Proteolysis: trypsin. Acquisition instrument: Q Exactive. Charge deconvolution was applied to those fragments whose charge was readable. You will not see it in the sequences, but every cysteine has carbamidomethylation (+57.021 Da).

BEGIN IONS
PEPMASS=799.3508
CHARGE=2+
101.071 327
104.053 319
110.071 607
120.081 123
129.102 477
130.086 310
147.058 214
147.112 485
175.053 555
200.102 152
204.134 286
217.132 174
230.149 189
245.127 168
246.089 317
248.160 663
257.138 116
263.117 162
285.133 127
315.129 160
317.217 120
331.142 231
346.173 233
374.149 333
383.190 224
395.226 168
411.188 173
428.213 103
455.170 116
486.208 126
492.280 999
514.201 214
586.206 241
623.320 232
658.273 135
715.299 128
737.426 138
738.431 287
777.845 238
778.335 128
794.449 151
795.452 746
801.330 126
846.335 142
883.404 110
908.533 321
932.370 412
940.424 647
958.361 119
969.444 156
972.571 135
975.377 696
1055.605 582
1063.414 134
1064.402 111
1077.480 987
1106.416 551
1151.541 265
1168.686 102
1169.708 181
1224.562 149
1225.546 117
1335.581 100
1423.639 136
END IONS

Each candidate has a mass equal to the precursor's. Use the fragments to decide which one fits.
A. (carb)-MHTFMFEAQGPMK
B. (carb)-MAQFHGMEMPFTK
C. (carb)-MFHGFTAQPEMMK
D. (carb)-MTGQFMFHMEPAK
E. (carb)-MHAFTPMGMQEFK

B - (carb)-MAQFHGMEMPFTK. Looking at matched b and y ions, we get 3 for A, 17 for B, 3 for C, 3 for D and 3 for E.

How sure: 0.90
Matched peaks:
mz,ion
147.112,y1
248.160,y2
395.226,y3
492.280,y4
623.320,y5
883.404,y7
940.424,y8
1077.480,y9
1423.639,y12
175.053,b1
246.089,b2
374.149,b3
658.273,b5
715.299,b6
846.335,b7
975.377,b8
1106.416,b9
129.102,y1-H2O
130.086,y1-NH3
230.149,y2-H2O
1335.581,y11-NH3
147.058,a1
200.102,int AQ
217.132,int PF-CO
245.127,int PF
257.138,int FH-CO
285.133,int FH
346.173,int PFT
455.170,int HGME
101.071,immonium Q
104.053,immonium M
110.071,immonium H
120.081,immonium F